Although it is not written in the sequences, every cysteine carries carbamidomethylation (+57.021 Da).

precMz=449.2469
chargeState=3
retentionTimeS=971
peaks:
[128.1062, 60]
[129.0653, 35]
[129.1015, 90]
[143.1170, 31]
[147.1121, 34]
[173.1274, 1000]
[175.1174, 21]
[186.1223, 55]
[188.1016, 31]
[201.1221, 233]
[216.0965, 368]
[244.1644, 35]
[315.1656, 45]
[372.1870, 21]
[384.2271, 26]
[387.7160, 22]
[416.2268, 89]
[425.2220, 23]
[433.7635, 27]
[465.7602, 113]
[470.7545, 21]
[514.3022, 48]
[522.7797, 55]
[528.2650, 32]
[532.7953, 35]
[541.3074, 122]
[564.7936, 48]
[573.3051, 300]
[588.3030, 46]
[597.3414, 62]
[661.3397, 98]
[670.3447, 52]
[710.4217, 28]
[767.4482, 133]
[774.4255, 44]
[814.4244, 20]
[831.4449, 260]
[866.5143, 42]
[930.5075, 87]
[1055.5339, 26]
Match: TVTNVGLM[+15.9949]NRPK
Conf.: very strong
Modified residues: oxidation on M8
Theoretical neutral mass: 1344.7184 Da
Intensity explained: 89%
Bonds covered: 9 of 11
Protein: Fatty acid synthase (fasn-1, P91871)
Location: 818-829
Species: Caenorhabditis elegans
Peaks accounted for: 129.1015 y1-H2O, 147.1121 y1, 173.1274 a2, 188.1016 internal TN-CO, 201.1221 b2, 216.0965 internal TN, 244.1644 y2, 315.1656 internal VTN, 372.1870 internal TNVG, 384.2271 y7-CH4SO++, 387.7160 y6++, 416.2268 y7++, 433.7635 y8-CH4SO++, 465.7602 y8++, 514.3022 y4, 522.7797 y9++, 541.3074 y10-CH4SO++, 564.7936 y10-NH3++, 573.3051 y10++, 597.3414 y5-CH4SO, 661.3397 y5, 710.4217 y6-CH4SO, 767.4482 y7-CH4SO, 774.4255 y6, 814.4244 y7-NH3, 831.4449 y7, 866.5143 y8-CH4SO, 930.5075 y8

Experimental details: Organism of origin: Caenorhabditis elegans. Recorded for this sample: material: embryos; treatment: heat stress (26 °C); extract: GFP-Trap immunoprecipitation. Proteolytic enzyme: trypsin. The peptide ions were fragmented by HCD; the mass spectrometer was Orbitrap Exploris 480.